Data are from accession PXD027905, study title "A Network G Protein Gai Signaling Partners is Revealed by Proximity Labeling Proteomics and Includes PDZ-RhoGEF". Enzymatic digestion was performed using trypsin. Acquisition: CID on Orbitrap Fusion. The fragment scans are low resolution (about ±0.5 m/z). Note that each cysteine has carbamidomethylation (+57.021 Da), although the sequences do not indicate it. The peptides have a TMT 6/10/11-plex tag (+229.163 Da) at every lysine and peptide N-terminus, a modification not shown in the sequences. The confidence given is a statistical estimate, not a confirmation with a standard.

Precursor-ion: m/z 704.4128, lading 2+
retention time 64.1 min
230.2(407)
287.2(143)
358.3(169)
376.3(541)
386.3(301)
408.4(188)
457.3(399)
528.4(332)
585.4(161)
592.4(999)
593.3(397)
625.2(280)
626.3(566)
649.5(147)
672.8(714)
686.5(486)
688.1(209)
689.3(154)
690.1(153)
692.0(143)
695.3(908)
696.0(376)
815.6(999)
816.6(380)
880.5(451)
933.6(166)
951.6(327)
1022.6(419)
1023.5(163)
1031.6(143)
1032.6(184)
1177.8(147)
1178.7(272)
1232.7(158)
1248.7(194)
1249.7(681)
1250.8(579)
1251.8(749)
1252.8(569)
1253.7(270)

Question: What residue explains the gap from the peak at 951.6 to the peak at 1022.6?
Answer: The gap equals 71.0 and corresponds to alanine (A), which has a residue mass of 71.0.

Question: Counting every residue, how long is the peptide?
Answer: Peptide length = 11 residues.

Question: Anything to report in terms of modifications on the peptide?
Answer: Modifications to report: none.

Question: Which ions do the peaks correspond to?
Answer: y1 (376.3) | y4 (649.5) | y7 (880.5) | y8 (951.6) | y9 (1022.6) | b1 (287.2) | b2 (386.3) | b3 (457.3) | b4 (528.4) | b5 (585.4) | b10 (1032.6) | a2 or y1-H2O (358.3) | b9 or y8-H2O (933.6) | prec-H2O²⁺ (695.3) | y9 iso1 (1023.5)

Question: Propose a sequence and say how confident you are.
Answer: GVAAGSSSSVK (prob. 99%)

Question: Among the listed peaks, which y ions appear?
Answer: y1, y4, y7, y8 and y9.